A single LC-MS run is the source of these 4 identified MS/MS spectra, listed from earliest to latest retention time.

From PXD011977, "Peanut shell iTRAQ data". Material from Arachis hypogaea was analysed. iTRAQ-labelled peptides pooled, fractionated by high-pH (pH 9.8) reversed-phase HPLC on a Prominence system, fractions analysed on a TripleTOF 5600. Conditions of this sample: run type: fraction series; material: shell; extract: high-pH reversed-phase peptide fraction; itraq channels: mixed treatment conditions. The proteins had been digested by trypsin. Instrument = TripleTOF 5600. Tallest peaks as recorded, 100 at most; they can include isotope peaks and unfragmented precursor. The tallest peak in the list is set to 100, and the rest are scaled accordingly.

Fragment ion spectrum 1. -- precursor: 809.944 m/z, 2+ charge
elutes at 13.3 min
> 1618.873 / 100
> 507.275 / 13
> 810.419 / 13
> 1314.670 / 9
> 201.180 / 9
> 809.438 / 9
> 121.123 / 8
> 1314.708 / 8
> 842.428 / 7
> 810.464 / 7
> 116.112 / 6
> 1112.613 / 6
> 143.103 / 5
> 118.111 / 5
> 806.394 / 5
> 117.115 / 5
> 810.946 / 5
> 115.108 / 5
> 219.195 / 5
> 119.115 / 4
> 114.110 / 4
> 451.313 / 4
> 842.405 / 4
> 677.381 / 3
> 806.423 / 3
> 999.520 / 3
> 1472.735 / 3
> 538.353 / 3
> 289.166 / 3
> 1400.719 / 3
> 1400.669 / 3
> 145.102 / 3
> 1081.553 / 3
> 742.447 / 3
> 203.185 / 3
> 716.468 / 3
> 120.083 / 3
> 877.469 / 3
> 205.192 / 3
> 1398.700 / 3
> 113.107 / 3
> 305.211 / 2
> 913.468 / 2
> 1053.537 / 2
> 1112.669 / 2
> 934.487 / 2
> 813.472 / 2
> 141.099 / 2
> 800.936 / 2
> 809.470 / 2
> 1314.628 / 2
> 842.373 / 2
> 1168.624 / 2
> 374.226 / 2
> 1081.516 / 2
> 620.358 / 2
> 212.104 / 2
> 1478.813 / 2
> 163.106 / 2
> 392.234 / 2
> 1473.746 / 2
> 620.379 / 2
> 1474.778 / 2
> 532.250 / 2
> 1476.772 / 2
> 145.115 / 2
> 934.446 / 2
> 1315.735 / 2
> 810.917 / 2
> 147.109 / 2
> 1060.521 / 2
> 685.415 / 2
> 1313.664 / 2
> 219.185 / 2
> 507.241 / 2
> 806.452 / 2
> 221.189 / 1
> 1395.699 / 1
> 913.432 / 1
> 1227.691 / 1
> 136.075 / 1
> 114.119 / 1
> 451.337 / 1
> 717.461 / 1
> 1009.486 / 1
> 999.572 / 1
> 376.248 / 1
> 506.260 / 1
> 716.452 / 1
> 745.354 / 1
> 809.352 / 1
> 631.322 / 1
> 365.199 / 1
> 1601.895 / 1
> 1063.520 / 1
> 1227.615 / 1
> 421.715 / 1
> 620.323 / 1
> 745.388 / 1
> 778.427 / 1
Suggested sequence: (+304.21)-SDLGEAGFSK(+304.21)
Reliability: 0.99
Calculated mass: 1617.8824 Da | Observed mass: 1617.873 Da
Fragment assignments: [(113.11, "reporter"), (114.11, "reporter"), (114.12, "reporter"), (115.11, "reporter"), (116.11, "reporter"), (117.12, "reporter"), (118.11, "reporter"), (119.12, "reporter"), (451.31, "y1"), (507.28, "b2"), (538.35, "y2"), (620.36, "b3"), (677.38, "b4"), (685.42, "y3"), (742.45, "y4"), (778.43, "a5"), (800.94, "precursor-H2O^2"), (806.42, "b5"), (813.47, "y5"), (877.47, "b6"), (934.49, "b7"), (1063.52, "b8-H2O"), (1081.55, "b8"), (1112.61, "y8")]

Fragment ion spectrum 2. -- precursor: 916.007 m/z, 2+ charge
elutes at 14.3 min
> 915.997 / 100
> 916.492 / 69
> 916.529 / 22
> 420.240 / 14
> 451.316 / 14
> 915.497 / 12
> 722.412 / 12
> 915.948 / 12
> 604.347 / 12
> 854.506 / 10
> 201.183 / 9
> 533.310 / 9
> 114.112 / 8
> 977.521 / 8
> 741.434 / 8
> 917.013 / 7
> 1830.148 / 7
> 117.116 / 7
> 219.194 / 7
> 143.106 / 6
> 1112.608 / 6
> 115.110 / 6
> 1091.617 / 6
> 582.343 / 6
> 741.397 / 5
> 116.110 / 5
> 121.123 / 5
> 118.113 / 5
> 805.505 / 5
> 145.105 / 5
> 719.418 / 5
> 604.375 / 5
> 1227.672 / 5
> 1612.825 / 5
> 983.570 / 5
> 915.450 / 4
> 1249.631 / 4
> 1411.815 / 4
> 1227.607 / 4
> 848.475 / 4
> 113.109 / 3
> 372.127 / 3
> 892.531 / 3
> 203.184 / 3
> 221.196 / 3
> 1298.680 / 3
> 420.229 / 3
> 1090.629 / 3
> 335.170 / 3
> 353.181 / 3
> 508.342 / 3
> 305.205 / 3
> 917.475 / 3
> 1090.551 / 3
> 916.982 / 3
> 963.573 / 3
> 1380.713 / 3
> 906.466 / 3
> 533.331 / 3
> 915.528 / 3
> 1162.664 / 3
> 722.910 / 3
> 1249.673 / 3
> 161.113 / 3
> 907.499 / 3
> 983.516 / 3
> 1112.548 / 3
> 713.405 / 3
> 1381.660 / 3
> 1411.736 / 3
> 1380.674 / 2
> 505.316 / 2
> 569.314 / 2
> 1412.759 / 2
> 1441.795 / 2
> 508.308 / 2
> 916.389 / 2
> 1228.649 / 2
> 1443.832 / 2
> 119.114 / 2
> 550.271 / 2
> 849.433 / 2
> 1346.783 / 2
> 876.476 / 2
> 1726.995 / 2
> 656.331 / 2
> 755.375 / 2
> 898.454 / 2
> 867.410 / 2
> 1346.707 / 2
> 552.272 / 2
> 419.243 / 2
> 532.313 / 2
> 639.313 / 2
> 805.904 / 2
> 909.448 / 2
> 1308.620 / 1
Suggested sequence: (+304.21)-DLAHIEEHMK(+304.21)
Reliability: 0.99
Calculated mass: 1829.9919 Da | Observed mass: 1829.999 Da
Fragment assignments: [(113.11, "reporter"), (114.11, "reporter"), (115.11, "reporter"), (116.11, "reporter"), (117.12, "reporter"), (118.11, "reporter"), (119.11, "reporter"), (420.24, "b1"), (451.32, "y1"), (533.33, "b2"), (719.42, "y3"), (741.43, "b4"), (848.48, "y4"), (854.51, "b5"), (907.50, "precursor-NH3^2"), (977.52, "y5"), (1112.61, "b7"), (1227.67, "y7"), (1249.63, "b8"), (1298.68, "y8"), (1380.67, "b9")]

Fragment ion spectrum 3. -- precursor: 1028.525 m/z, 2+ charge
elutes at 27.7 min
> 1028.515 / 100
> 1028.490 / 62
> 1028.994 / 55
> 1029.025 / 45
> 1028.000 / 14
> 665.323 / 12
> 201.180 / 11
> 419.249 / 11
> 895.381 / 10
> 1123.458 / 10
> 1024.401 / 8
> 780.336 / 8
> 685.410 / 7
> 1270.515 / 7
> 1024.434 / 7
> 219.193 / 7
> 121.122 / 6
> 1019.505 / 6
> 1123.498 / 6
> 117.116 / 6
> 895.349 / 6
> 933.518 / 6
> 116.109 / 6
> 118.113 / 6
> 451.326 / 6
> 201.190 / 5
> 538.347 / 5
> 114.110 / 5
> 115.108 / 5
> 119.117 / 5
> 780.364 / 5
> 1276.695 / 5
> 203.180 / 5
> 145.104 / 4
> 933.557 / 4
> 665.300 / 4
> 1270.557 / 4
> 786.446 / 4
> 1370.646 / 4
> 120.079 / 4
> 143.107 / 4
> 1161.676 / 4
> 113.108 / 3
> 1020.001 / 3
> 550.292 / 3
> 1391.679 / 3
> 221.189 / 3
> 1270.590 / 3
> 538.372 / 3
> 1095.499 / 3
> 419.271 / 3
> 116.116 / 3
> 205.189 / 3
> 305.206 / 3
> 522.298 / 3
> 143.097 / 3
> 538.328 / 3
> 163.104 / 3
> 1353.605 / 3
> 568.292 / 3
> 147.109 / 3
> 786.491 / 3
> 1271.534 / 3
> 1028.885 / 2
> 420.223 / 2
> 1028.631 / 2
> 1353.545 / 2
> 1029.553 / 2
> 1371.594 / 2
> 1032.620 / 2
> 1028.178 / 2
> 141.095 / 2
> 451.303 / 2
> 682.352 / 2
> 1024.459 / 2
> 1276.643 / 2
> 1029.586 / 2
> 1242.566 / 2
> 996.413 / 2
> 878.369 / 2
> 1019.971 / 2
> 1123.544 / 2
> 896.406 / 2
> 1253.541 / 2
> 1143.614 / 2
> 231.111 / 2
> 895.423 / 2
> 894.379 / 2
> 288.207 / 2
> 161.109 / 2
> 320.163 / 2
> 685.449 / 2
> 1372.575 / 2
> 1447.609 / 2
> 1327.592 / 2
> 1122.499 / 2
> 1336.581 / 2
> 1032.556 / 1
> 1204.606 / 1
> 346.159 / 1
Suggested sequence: (+304.21)-NMDDDEVFTFSK(+304.21)
Reliability: 0.99
Calculated mass: 2055.0080 Da | Protein's organism: Arachis hypogaea | Observed mass: 2055.035 Da
Fragment assignments: [(113.11, "reporter"), (114.11, "reporter"), (115.11, "reporter"), (116.11, "reporter"), (116.12, "reporter"), (117.12, "reporter"), (118.11, "reporter"), (119.12, "reporter"), (121.12, "reporter"), (419.25, "b1"), (451.33, "y1"), (522.30, "a2"), (538.35, "y2"), (550.29, "b2"), (665.32, "b3"), (685.41, "y3"), (780.34, "b4"), (895.38, "b5"), (933.52, "y5"), (1019.51, "precursor-H2O^2"), (1020.00, "precursor-H2O^2 isotope"), (1024.43, "b6"), (1028.52, "precursor^2"), (1032.62, "y6"), (1123.50, "b7"), (1143.61, "y7-H2O"), (1242.57, "a8"), (1253.54, "b8-NH3"), (1270.56, "b8"), (1276.70, "y8"), (1353.61, "b9-H2O"), (1371.59, "b9"), (1391.68, "y9")]

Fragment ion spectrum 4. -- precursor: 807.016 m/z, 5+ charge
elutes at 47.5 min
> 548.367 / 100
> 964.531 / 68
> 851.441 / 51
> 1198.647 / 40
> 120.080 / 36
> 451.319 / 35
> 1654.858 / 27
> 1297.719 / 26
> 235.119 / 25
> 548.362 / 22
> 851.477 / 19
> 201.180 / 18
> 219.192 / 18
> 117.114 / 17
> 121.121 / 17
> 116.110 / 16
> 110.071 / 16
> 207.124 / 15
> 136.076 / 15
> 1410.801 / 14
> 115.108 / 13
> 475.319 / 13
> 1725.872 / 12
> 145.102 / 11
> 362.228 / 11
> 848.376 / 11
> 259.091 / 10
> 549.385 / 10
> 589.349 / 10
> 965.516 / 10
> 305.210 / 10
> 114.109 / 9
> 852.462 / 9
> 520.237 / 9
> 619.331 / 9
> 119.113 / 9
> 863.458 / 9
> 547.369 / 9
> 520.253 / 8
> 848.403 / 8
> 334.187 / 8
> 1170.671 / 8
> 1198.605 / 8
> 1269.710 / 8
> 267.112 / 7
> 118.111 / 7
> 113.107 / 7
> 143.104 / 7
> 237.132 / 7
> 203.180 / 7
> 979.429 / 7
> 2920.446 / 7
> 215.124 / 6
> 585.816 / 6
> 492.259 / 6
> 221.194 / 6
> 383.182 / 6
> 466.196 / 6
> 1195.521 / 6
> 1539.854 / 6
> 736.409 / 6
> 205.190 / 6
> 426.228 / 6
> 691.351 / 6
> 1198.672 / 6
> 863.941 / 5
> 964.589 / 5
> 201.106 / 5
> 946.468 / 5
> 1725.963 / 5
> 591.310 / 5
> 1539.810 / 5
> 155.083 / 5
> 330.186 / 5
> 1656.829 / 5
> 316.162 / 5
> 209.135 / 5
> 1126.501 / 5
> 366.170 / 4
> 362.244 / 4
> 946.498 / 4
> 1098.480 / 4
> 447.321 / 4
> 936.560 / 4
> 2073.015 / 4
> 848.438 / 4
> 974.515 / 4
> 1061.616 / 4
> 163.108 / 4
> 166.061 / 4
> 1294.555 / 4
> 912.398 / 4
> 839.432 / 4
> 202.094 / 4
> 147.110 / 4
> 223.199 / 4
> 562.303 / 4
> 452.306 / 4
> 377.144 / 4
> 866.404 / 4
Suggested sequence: (+304.21)-GINFDLPHVIEDAPSYPGVEHVGGDMFVSVPK(+304.21)
Reliability: 0.90
Calculated mass: 4030.0760 Da | Observed mass: 4030.044 Da
Fragment assignments: [(110.07, "imm H"), (113.11, "reporter"), (114.11, "reporter"), (115.11, "reporter"), (116.11, "reporter"), (117.11, "reporter"), (118.11, "reporter"), (119.11, "reporter"), (121.12, "reporter"), (136.08, "imm Y"), (207.12, "internal PH-CO"), (235.12, "internal PH"), (237.13, "internal HV"), (305.21, "whole tag"), (334.19, "internal PHV"), (362.23, "b1"), (377.14, "internal NFD"), (447.32, "a2"), (451.32, "y1"), (475.32, "b2"), (520.25, "internal PGVEH"), (548.37, "y2"), (589.35, "b3"), (591.31, "b8-NH3^2"), (851.44, "b5"), (863.46, "b13^2"), (946.50, "b15-H2O^2"), (964.53, "b6"), (1198.65, "b8"), (1297.72, "b9"), (1410.80, "b10"), (1539.85, "b11"), (1654.86, "b12"), (1725.87, "b13"), (2073.02, "b16"), (2920.45, "b25")]